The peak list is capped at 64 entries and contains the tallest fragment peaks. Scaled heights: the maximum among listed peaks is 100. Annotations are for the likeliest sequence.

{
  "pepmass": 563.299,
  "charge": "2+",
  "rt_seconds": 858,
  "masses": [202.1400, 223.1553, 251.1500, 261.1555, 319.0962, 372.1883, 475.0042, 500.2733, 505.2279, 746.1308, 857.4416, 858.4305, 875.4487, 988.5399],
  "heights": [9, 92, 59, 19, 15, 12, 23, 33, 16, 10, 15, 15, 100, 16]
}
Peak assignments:
| m/z | ion |
|---|---|
| 261.16 | y2 +NK |
| 505.23 | y4 +DE |
| 875.45 | y7 +LEK |
| 988.54 | y8 +I |
| 251.15 | b2 +HI |
| 372.19 | y3-H2O |
| 857.44 | y7-H2O |
| 858.43 | y7-NH3 |
| 223.16 | a2 |
Top hit: HILEKDENK
Match confidence: 0.99
Formula: C48H80N14O17
Share of listed intensity explained: 79%
Bonds covered: 4 of 8
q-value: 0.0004
Source protein: Elongation factor Ts (tsf, O66930)
Position in protein: 102-110
Taxon: Aquifex aeolicus
Residues whose order the peaks leave open: L3-K5, D6-E7, N8-K9

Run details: The sample was taken from Aquifex aeolicus. Sample conditions: strain: VF5; material: cells; medium: SME mineral medium with thiosulfate under H2/CO2; time: late exponential phase; extract: total protein extract (5% SDS), S-Trap digestion. Enzyme: trypsin. Fragmentation by HCD; spectra measured on Q Exactive.